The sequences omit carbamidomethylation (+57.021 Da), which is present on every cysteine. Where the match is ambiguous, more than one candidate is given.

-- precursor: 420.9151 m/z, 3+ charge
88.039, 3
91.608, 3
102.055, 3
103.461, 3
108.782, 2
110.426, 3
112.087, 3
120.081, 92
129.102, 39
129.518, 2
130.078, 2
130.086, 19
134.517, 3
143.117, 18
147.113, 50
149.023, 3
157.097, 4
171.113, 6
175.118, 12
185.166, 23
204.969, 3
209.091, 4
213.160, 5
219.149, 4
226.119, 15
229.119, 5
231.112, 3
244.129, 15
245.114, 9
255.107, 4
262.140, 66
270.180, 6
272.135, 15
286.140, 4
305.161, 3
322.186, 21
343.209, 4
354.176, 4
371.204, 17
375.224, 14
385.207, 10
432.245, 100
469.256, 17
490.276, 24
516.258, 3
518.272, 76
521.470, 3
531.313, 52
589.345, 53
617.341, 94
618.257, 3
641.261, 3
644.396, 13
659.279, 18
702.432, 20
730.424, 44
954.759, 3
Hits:
  DRVFVLVGLDK (prob. 0.99)
Modified residues: none; Cleavages seen: 9 of 10; Source protein: LPP20 lipoprotein (lpp20, P0A0V0); Location: 150-160; Taxon: Helicobacter pylori; Observed mass: 1259.723 Da
What each peak is:
147.113 y1
262.140 y2
375.224 y3
432.245 y4
531.313 y5
644.396 y6
272.135 b2
371.204 b3
518.272 b4
617.341 b5
730.424 b6
129.102 y1-H2O
130.086 y1-NH3
244.129 y2-H2O
245.114 y2-NH3
255.107 b2-NH3
354.176 b3-NH3
88.039 a1
343.209 a3
490.276 a4
589.345 a5
702.432 a6
143.117 GL-CO internal
157.097 VG internal
171.113 GL internal
185.166 VL-CO internal
213.160 VL internal
229.119 LD internal
270.180 LVG internal
286.140 GLD internal
385.207 VGLD internal
112.087 immonium R-NH3
120.081 immonium F

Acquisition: Sample details: organism: Helicobacter pylori. Proteins were proteolysed with trypsin.